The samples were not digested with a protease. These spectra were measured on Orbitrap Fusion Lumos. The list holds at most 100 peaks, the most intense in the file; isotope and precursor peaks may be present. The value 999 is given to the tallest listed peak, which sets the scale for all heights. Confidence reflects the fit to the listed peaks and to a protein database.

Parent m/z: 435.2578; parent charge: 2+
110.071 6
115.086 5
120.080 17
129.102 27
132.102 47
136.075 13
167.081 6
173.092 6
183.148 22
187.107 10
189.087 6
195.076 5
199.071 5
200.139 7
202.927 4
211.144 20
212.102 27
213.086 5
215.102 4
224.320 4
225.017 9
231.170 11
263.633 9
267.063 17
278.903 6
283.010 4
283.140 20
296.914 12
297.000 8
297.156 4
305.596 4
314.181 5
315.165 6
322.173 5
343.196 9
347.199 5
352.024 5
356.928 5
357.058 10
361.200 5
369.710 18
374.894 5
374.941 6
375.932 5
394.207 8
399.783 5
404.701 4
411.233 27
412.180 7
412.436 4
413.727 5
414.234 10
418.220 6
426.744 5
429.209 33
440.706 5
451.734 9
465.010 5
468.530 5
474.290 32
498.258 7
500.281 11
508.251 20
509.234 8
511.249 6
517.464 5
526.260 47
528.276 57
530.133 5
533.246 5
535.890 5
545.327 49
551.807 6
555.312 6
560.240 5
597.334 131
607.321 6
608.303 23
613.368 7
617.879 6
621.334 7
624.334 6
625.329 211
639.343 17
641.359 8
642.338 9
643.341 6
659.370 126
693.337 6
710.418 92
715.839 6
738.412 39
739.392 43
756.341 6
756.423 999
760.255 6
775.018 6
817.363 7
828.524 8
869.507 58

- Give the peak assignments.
  y1 (132.10), a2 (183.15), internal DV-CO (187.11), internal AK (200.14), b2 (211.14), internal PN (212.10), internal DV (215.10), y2 (231.17), internal PNA (283.14), internal NAK (314.18), internal AKD (315.17), internal KDV (343.20), b7-NH3++ (361.20), b7++ (369.71), internal PNAK (411.23), internal AKDV (414.23), p-NH3++ (426.74), internal NAKD (429.21), y4 (474.29), internal PNAKD (526.26), y5 (545.33), b6-H2O (621.33), internal PNAKDV (625.33), b6 (639.34), y6-H2O (641.36), y6-NH3 (642.34), y6-NH3 iso1 (643.34), y6 (659.37), a7 (710.42), b7 (738.41), y7-NH3 (739.39), y7 (756.42), p (869.51)

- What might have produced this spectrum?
  IPNAKDVL (confident)

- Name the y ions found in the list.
  y1, y2, y4, y5, y6 and y7.

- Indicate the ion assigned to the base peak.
  The annotation at m/z 756.423 is y7, which stands for the last 7 residues (PNAKDVL), charge 1+.